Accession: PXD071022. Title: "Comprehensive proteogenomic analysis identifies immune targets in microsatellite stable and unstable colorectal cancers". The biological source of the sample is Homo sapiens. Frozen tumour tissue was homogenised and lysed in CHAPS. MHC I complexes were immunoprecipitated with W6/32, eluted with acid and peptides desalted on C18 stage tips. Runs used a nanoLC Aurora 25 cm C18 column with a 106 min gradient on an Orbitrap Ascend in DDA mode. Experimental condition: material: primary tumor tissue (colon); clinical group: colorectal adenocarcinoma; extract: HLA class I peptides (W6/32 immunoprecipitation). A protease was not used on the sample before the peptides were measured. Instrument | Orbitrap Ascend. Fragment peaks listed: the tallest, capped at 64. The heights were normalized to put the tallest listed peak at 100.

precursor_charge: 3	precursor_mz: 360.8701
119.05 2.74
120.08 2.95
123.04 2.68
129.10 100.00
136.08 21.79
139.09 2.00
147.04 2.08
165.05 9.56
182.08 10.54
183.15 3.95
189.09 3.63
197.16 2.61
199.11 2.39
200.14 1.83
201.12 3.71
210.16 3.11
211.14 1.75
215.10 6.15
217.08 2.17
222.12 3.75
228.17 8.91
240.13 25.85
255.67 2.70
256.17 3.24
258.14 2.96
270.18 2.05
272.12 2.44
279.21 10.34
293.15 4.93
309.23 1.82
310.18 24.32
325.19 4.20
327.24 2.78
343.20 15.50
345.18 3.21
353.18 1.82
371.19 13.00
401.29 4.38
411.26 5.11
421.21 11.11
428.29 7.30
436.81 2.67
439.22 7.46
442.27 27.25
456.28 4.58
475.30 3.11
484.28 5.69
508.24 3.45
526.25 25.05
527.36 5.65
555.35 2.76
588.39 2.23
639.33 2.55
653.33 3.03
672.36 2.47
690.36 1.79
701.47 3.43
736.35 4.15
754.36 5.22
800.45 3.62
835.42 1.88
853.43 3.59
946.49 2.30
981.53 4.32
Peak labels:
182.08 → y1
310.18 → y2
439.22 → y3
526.25 → y4
639.33 → y5
754.36 → y6
853.43 → y7
981.53 → y8
228.17 → b2
327.24 → b3
442.27 → b4
555.35 → b5
293.15 → y2-NH3
421.21 → y3-H2O
508.24 → y4-H2O
736.35 → y6-H2O
835.42 → y7-H2O
210.16 → b2-H2O
211.14 → b2-NH3
309.23 → b3-H2O
527.36 → a5
343.20 → int. KVD
345.18 → int. SEK
456.28 → int. KVDL
136.08 → imm(Y)
Plausible peptides: {"VKVDLSEKY": "99%"}
Modified residues: none | Calculated mass: 1079.5863 Da | Matched intensity: 44% | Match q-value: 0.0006 | Source protein: Matrin-3 (MATR3, P43243) | Residues the ladder does not order: none